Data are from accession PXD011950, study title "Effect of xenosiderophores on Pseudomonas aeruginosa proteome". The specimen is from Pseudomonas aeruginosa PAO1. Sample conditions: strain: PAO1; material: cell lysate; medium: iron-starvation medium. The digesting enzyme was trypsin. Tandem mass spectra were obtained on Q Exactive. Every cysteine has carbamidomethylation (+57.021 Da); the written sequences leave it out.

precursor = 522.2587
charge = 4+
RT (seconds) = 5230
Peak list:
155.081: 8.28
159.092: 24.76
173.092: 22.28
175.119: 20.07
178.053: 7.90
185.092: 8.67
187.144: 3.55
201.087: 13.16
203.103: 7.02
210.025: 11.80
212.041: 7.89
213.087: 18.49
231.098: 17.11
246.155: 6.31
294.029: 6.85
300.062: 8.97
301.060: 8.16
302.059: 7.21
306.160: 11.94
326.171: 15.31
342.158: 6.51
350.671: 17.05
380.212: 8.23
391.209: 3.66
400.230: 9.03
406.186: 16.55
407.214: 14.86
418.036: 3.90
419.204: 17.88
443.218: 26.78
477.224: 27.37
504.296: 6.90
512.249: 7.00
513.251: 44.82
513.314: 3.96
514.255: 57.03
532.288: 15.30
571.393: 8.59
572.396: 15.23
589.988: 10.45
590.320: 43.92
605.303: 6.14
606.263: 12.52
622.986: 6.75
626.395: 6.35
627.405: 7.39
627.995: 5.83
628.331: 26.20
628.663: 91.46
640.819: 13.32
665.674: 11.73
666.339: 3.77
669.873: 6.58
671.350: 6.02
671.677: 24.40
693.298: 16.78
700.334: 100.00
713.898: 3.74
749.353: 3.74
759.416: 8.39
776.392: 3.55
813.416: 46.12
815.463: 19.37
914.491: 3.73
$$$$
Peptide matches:
- (-17.03)-QLGHLPEDKHAAISEACAR (90%)
PTMs: cyclisation to pyroglutamate on the N-terminus; Chemical formula: C88H140N28O29S; Theoretical neutral mass: 2085.0062 Da; Precursor mass error: -0.2 ppm; Intensity explained: 16%; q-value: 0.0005; Source protein: Aspartate ammonia-lyase (aspA, Q9HTD7); Protein's organism: Pseudomonas aeruginosa; Precursor neutral mass: 2085.006 Da
Assigned peaks:
* 175.119 = y1+
* 246.155 = y2+
* 391.209 = a4+
* 406.186 = y3+
* 419.204 = b4+
* 477.224 = y4+
* 504.296 = a5+
* 532.288 = b5+
* 605.303 = b11++
* 606.263 = y5+
* 640.819 = b12++
* 693.298 = y6+